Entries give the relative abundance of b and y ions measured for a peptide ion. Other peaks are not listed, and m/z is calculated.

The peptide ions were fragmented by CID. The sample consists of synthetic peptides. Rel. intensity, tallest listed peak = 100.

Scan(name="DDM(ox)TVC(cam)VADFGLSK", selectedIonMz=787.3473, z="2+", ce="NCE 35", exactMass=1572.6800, peaks=[(231.061, 1, "b2"), (234.145, 2, "y2"), (347.229, 2, "y3"), (369.195, 1, "y7^2+"), (378.097, 4, "b3"), (404.250, 7, "y4"), (479.144, 5, "b4"), (548.279, 1, "y10^2+"), (551.319, 9, "y5"), (578.213, 19, "b5"), (598.803, 1, "y11^2+"), (666.346, 17, "y6"), (672.320, 8, "y12^2+"), (729.834, 2, "y13^2+"), (737.383, 27, "y7"), (738.243, 11, "b6"), (836.451, 11, "y8"), (837.312, 12, "b7"), (908.349, 9, "b8"), (996.482, 100, "y9"), (1023.376, 5, "b9"), (1095.550, 11, "y10"), (1170.444, 6, "b10"), (1196.598, 8, "y11"), (1227.466, 2, "b11"), (1340.550, 7, "b12"), (1343.633, 1, "y12"), (1427.582, 2, "b13")])

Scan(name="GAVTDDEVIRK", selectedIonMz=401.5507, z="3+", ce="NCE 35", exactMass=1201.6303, peaks=[(129.066, 4, "b2"), (147.113, 1, "y1"), (152.111, 1, "y2^2+"), (228.134, 3, "b3"), (258.187, 1, "y4^2+"), (303.214, 1, "y2"), (322.708, 1, "y5^2+"), (329.182, 1, "b4"), (380.222, 1, "y6^2+"), (416.298, 1, "y3"), (437.735, 4, "y7^2+"), (444.209, 1, "b5"), (488.259, 28, "y8^2+"), (515.366, 1, "y4"), (528.770, 3, "b10^2+"), (537.793, 100, "y9^2+"), (559.236, 1, "b6"), (573.312, 1, "y10^2+"), (644.409, 1, "y5"), (688.278, 1, "b7"), (759.436, 1, "y6"), (787.347, 1, "b8"), (874.463, 1, "y7")])

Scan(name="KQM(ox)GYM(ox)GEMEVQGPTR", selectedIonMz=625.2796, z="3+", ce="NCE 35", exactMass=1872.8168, peaks=[(175.119, 1, "y1"), (187.113, 1, "y3^2+"), (231.112, 1, "b4^2+"), (257.161, 2, "b2"), (276.167, 3, "y2"), (279.653, 1, "y5^2+"), (329.188, 3, "y6^2+"), (373.219, 13, "y3"), (386.162, 2, "b6^2+"), (393.709, 2, "y7^2+"), (404.196, 3, "b3"), (430.241, 65, "y4"), (459.229, 10, "y8^2+"), (461.218, 5, "b4"), (479.194, 14, "b8^2+"), (544.714, 19, "b9^2+"), (552.261, 8, "y10^2+"), (558.299, 49, "y5"), (609.235, 42, "b10^2+"), (625.779, 1, "y11^2+"), (657.368, 16, "y6"), (658.770, 63, "b11^2+"), (707.310, 16, "y12^2+"), (722.799, 100, "b12^2+"), (735.821, 3, "y13^2+"), (751.310, 28, "b13^2+"), (771.316, 6, "b6"), (786.410, 14, "y7"), (799.836, 7, "b14^2+"), (809.339, 4, "y14^2+"), (828.338, 3, "b7"), (850.360, 9, "b15^2+"), (873.368, 5, "y15^2+"), (917.451, 12, "y8"), (957.380, 7, "b8"), (1046.494, 1, "y9"), (1088.421, 3, "b9"), (1103.515, 5, "y10"), (1217.464, 2, "b10"), (1316.532, 4, "b11")])

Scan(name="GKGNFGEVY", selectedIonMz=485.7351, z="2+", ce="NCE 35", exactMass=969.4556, peaks=[(179.098, 1, "b4^2+"), (182.081, 50, "y1"), (186.124, 3, "b2"), (243.145, 1, "b3"), (281.143, 31, "b6^2+"), (281.150, 31, "y2"), (345.664, 1, "b7^2+"), (357.188, 5, "b4"), (395.198, 14, "b8^2+"), (410.192, 1, "y3"), (457.224, 2, "y8^2+"), (467.214, 18, "y4"), (504.257, 13, "b5"), (561.278, 3, "b6"), (614.282, 5, "y5"), (690.321, 42, "b7"), (728.325, 1, "y6"), (785.346, 5, "y7"), (789.389, 100, "b8"), (913.441, 1, "y8")])

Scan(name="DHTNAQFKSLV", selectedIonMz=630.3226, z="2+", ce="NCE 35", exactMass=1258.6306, peaks=[(231.170, 3, "y2"), (253.093, 28, "b2"), (270.114, 1, "b5^2+"), (297.186, 1, "y5^2+"), (318.202, 3, "y3"), (334.143, 1, "b6^2+"), (354.141, 7, "b3"), (361.216, 1, "y6^2+"), (407.678, 1, "b7^2+"), (446.297, 13, "y4"), (453.756, 1, "y8^2+"), (468.184, 5, "b4"), (471.725, 7, "b8^2+"), (504.280, 1, "y9^2+"), (515.241, 30, "b9^2+"), (539.221, 15, "b5"), (571.783, 100, "b10^2+"), (572.809, 34, "y10^2+"), (593.366, 15, "y5"), (667.279, 27, "b6"), (721.424, 6, "y6"), (792.461, 7, "y7"), (814.348, 45, "b7"), (906.504, 18, "y8"), (942.443, 21, "b8"), (1007.552, 30, "y9"), (1029.475, 4, "b9"), (1142.559, 2, "b10"), (1144.611, 1, "y10")])

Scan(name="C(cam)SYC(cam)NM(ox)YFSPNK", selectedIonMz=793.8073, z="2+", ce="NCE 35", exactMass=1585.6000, peaks=[(248.070, 3, "b2"), (261.156, 6, "y2"), (358.208, 47, "y3"), (378.190, 1, "y6^2+"), (411.133, 13, "b3"), (445.241, 100, "y4"), (508.729, 2, "y8^2+"), (571.164, 11, "b4"), (588.744, 3, "y9^2+"), (592.309, 35, "y5"), (670.276, 35, "y10^2+"), (685.207, 4, "b5"), (713.792, 5, "y11^2+"), (755.372, 27, "y6"), (832.242, 3, "b6"), (902.408, 13, "y7"), (995.306, 9, "b7"), (1016.451, 45, "y8"), (1142.374, 40, "b8"), (1176.481, 44, "y9"), (1229.406, 28, "b9"), (1326.459, 1, "b10"), (1339.545, 23, "y10"), (1426.577, 3, "y11"), (1440.502, 6, "b11")])

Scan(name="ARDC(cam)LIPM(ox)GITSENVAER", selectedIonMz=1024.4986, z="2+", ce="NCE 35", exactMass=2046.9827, peaks=[(343.172, 58, "b3"), (375.199, 8, "y3"), (474.267, 12, "y4"), (503.203, 10, "b4"), (515.744, 3, "b9^2+"), (538.273, 1, "y10^2+"), (588.310, 97, "y5"), (611.790, 9, "y11^2+"), (616.287, 22, "b5"), (660.317, 11, "y12^2+"), (666.326, 1, "b12^2+"), (717.353, 8, "y6"), (729.371, 100, "b6"), (773.401, 6, "y14^2+"), (787.869, 8, "b14^2+"), (804.385, 14, "y7"), (826.424, 6, "b7"), (853.416, 2, "y15^2+"), (905.432, 25, "y8"), (973.459, 30, "b8"), (1018.516, 7, "y9"), (1030.481, 6, "b9"), (1075.538, 20, "y10"), (1244.613, 4, "b11"), (1319.626, 100, "y12"), (1331.645, 9, "b12"), (1432.710, 19, "y13"), (1460.687, 31, "b13"), (1545.794, 4, "y14"), (1574.730, 4, "b14"), (1673.799, 8, "b15"), (1705.825, 49, "y15"), (1744.836, 2, "b16"), (1820.852, 14, "y16"), (1873.878, 47, "b17")])

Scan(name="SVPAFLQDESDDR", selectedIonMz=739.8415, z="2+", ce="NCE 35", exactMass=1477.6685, peaks=[(284.160, 1, "b3"), (290.146, 1, "y2"), (355.198, 1, "b4"), (405.173, 1, "y3"), (492.205, 1, "y4"), (502.266, 1, "b5"), (562.746, 1, "y9^2+"), (598.265, 1, "y10^2+"), (615.350, 1, "b6"), (621.247, 1, "y5"), (646.791, 100, "y11^2+"), (696.326, 1, "y12^2+"), (736.274, 1, "y6"), (743.409, 1, "b7"), (858.436, 1, "b8"), (864.333, 3, "y7"), (977.417, 4, "y8"), (987.478, 1, "b9"), (1074.510, 1, "b10"), (1124.485, 2, "y9"), (1189.537, 1, "b11"), (1195.523, 1, "y10"), (1292.575, 3, "y11"), (1304.564, 1, "b12")])

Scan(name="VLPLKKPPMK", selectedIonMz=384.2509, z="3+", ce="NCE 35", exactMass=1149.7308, peaks=[(139.580, 1, "y2^2+"), (147.113, 4, "y1"), (188.107, 1, "y3^2+"), (213.160, 100, "b2"), (236.633, 11, "y4^2+"), (276.199, 1, "b5^2+"), (278.153, 1, "y2"), (300.681, 5, "y5^2+"), (310.213, 1, "b3"), (340.247, 4, "b6^2+"), (364.728, 9, "y6^2+"), (375.206, 16, "y3"), (421.270, 7, "y7^2+"), (423.297, 2, "b4"), (437.300, 2, "b8^2+"), (472.259, 18, "y4"), (502.820, 6, "b9^2+"), (526.338, 32, "y9^2+"), (551.392, 1, "b5"), (600.354, 5, "y5"), (679.487, 3, "b6"), (728.449, 8, "y6"), (776.539, 1, "b7"), (841.533, 1, "y7")])

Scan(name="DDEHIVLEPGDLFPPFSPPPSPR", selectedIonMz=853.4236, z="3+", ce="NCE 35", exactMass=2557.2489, peaks=[(272.172, 1, "y2"), (277.158, 1, "y5^2+"), (305.627, 1, "b5^2+"), (325.685, 2, "y6^2+"), (355.161, 1, "b6^2+"), (359.204, 1, "y3"), (360.104, 1, "b3"), (369.201, 1, "y7^2+"), (411.703, 1, "b7^2+"), (456.257, 1, "y4"), (476.225, 1, "b8^2+"), (491.261, 1, "y9^2+"), (497.163, 1, "b4"), (539.788, 90, "y10^2+"), (553.262, 2, "b10^2+"), (553.309, 2, "y5"), (610.775, 4, "b11^2+"), (613.322, 5, "y11^2+"), (650.362, 15, "y6"), (667.317, 12, "b12^2+"), (709.315, 1, "b6"), (737.394, 9, "y7"), (740.851, 38, "b13^2+"), (755.888, 1, "y14^2+"), (789.378, 100, "b14^2+"), (804.414, 14, "y15^2+"), (822.399, 6, "b7"), (837.904, 3, "b15^2+"), (884.462, 3, "y8"), (911.438, 7, "b16^2+"), (925.478, 2, "y17^2+"), (951.442, 8, "b8"), (954.954, 15, "b17^2+"), (981.515, 7, "y9"), (1003.481, 2, "b18^2+"), (1031.554, 1, "y19^2+"), (1048.495, 1, "b9"), (1052.007, 1, "b19^2+"), (1078.568, 35, "y10"), (1100.083, 1, "y20^2+"), (1105.516, 1, "b10"), (1144.050, 5, "b21^2+"), (1164.605, 1, "y21^2+"), (1192.576, 2, "b22^2+"), (1220.543, 1, "b11"), (1222.118, 1, "y22^2+"), (1225.636, 3, "y11"), (1333.627, 4, "b12"), (1338.720, 1, "y12"), (1480.695, 29, "b13"), (1577.748, 1, "b14"), (1607.822, 1, "y15"), (1908.901, 1, "b17")])